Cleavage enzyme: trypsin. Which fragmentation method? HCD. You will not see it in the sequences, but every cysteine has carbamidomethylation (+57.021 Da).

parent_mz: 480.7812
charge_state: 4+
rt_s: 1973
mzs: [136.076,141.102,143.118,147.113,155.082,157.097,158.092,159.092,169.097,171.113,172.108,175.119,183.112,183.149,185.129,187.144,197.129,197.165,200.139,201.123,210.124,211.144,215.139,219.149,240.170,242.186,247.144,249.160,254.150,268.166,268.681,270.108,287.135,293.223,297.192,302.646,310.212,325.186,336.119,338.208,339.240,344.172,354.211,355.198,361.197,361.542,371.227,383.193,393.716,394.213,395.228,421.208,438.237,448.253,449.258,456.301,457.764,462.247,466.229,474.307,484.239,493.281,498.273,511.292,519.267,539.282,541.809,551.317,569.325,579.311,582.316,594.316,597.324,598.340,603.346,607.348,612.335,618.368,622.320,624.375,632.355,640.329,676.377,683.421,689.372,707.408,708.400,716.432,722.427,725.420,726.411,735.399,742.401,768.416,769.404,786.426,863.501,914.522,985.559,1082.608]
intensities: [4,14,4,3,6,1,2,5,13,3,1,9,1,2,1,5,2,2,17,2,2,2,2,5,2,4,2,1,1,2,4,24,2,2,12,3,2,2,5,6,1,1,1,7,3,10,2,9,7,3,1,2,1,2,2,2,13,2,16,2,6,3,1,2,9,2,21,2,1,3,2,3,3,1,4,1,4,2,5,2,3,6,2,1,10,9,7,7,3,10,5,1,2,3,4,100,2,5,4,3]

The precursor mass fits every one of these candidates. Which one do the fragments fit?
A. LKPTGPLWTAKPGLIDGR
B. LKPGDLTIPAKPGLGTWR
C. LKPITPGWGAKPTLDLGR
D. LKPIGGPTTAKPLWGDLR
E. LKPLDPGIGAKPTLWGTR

LKPGDLTIPAKPGLGTWR (B). Count of matched b and y ions: 5 for A, 20 for B, 5 for C, 3 for D and 5 for E.

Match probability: 99%
Labelled peaks:
* 141.102 = int PA-CO
* 143.118 = int GL-CO
* 155.082 = int PG
* 158.092 = y1-NH3+
* 159.092 = imm(W)
* 169.097 = int PA
* 171.113 = int GL
* 175.119 = y1+
* 183.149 = int IP-CO
* 187.144 = int LT-CO
* 197.129 = int LT-H2O
* 200.139 = int AK
* 211.144 = int IP
* 215.139 = int LT
* 242.186 = b2+
* 247.144 = b5-H2O++
* 268.166 = int PGL
* 270.108 = int PGD
* 297.192 = int PAK
* 325.186 = int PGLG
* 339.240 = b3+
* 344.172 = y2-NH3+
* 354.211 = b7-H2O++
* 361.197 = y2+
* 361.542 = y10+++
* 383.193 = int PGDL
* 393.716 = y7++
* 457.764 = y8++
* 462.247 = y3+
* 484.239 = int PGDLT
* 493.281 = y9++
* 511.292 = b5+
* 519.267 = y4+
* 541.809 = y10++
* 597.324 = int PGDLTI
* 607.348 = b6-NH3+
* 624.375 = b6+
* 632.355 = y5+
* 689.372 = y6+
* 707.408 = b7-H2O+
* 725.420 = b7+
* 768.416 = y7-H2O+
* 769.404 = y7-NH3+
* 786.426 = y7+
* 914.522 = y8+
* 985.559 = y9+
* 1082.608 = y10+